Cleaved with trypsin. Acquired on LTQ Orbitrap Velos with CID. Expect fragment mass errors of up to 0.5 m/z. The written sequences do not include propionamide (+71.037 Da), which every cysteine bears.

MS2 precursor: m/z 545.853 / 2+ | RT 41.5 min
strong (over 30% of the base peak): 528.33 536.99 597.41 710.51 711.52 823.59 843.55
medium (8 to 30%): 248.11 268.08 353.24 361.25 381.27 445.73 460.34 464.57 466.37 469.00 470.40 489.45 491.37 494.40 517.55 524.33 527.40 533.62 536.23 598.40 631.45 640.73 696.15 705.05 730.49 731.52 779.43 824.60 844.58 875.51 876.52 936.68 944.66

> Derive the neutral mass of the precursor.
The calculation (m/z − 1.00728) × 2 returns 1089.691 Da.

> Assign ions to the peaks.
248.11	y2
268.08	b3
353.24	a4
361.25	y3
381.27	b4
460.34	y4
466.37	a5
469.00	y8(2+)
494.40	b5
517.55	y9(2+)
536.99	precursor-H2O(2+)
597.41	y5
598.40	y5 isotope
631.45	b6
710.51	y6
711.52	y6 isotope
730.49	b7
731.52	b7 isotope
823.59	y7
824.60	y7 isotope
843.55	b8
844.58	b8 isotope
936.68	y8
944.66	b9

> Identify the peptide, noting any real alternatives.
#1 GPLLLHVITK [0.99]

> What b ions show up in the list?
b3, b4, b5, b6, b7, b8 and b9.

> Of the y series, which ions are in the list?
y2, y3, y4, y5, y6, y7, y8 and y9.

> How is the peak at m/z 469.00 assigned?
m/z 469.00 is y8(2+): the last 8 residues (LLLHVITK), charge 2+.